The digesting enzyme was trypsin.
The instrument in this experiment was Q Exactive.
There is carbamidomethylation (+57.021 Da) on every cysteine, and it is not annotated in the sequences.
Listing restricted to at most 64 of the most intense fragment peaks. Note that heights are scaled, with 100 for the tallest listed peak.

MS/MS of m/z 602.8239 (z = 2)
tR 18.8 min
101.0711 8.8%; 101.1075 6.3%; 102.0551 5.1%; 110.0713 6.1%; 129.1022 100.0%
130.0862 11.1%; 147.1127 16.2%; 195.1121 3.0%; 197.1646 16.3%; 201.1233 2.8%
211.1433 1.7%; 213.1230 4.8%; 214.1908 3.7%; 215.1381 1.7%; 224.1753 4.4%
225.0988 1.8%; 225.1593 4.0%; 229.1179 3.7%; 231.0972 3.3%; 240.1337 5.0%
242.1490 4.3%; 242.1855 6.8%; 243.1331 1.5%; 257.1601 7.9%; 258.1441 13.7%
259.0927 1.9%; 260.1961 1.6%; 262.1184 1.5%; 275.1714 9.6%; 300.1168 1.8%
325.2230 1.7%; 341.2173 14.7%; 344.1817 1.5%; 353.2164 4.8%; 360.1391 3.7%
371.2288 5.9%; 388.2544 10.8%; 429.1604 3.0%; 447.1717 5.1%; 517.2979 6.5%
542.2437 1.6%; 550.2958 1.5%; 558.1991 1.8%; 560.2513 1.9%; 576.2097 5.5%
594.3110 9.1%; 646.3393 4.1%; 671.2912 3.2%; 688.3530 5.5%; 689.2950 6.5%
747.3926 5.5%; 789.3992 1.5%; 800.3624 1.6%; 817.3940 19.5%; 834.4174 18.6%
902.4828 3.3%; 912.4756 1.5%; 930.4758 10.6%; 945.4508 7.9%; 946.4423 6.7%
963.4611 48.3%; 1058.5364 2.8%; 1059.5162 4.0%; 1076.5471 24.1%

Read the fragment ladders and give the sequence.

The precursor is at m/z 602.8239, its charge is 2+, and its neutral mass is 1203.633 Da.

y ions: C-terminus first, starting mass water plus a proton (19.018):
y1 147.1127: +128.0949 = K
y2 275.1714: +128.0587 = Q
y3 388.2544: +113.0830 = L/I
y4 517.2979: +129.0435 = E
y5 646.3393: +129.0414 = E
y6 747.3926: +101.0533 = T
y7 834.4174: +87.0248 = S
y8 963.4611: +129.0437 = E
y9 1076.5471: +113.0860 = L/I
From the end of the y ladder to the whole peptide (MH+): 128.09 = K

Beginning at a proton (1.007), read the b ions from the N-terminus:
b2 242.1855: +241.1782 = perhaps K + L/I (order unknown)
b3 371.2288: +129.0433 = E
b 688.3530: +317.1242 = perhaps M + W (order unknown)
b 817.3940: +129.0410 = E
b 930.4758: +113.0818 = L/I
b 1058.5364: +128.0606 = Q
Final b -> MH+ less water: 128.09 = K

The peptide comes out as KIESTEELQK, calculated mass 1203.635 Da. Caveat: nothing in these steps tells L from I.

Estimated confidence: 99%
Peaks accounted for:
147.1127,y1
275.1714,y2
388.2544,y3
517.2979,y4
646.3393,y5
747.3926,y6
834.4174,y7
963.4611,y8
1076.5471,y9
242.1855,b2
371.2288,b3
688.3530,b6
817.3940,b7
930.4758,b8
1058.5364,b9
129.1022,y1-H2O
130.0862,y1-NH3
257.1601,y2-H2O
258.1441,y2-NH3
945.4508,y8-H2O
946.4423,y8-NH3
1059.5162,y9-NH3
224.1753,b2-H2O
225.1593,b2-NH3
353.2164,b3-H2O
800.3624,b7-NH3
912.4756,b8-H2O
101.1075,a1
214.1908,a2
789.3992,a7
902.4828,a8
594.3110,precursor-NH3++
215.1381,int. IE-CO
231.0972,int. TE
242.1490,int. LQ
243.1331,int. IE
259.0927,int. EE
360.1391,int. TEE
447.1717,int. ESTE
101.0711,Imm-Q
102.0551,Imm-E